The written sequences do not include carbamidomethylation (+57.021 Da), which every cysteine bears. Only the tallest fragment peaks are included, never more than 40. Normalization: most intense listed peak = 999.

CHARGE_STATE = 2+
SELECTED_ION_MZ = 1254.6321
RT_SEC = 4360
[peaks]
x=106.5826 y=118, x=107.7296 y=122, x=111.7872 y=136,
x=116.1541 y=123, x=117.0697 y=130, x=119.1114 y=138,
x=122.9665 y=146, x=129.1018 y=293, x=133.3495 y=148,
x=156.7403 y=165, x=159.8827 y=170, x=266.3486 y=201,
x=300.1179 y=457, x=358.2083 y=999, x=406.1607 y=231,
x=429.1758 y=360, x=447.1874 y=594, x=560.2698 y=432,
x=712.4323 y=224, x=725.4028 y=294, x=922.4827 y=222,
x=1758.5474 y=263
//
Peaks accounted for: 358.2083: b4, 129.1018: y1-18
Proposed sequence: AKGTVADM[Oxidation]EFVQFHPTVLYNPK
How sure: tentative, 60%
Other contenders: something unlisted (tentative, 40%)

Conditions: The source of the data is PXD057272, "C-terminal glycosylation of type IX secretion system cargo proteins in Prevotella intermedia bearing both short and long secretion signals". Sample species: Prevotella intermedia ATCC 25611 = DSM 20706. Experimental condition: strain: ATCC 25611; medium: brain-heart infusion and tryptic soy broth with hemin, vitamin K and cysteine; time: 24 h growth. Proteins were cut into peptides with trypsin. These spectra were measured on Orbitrap Fusion Lumos.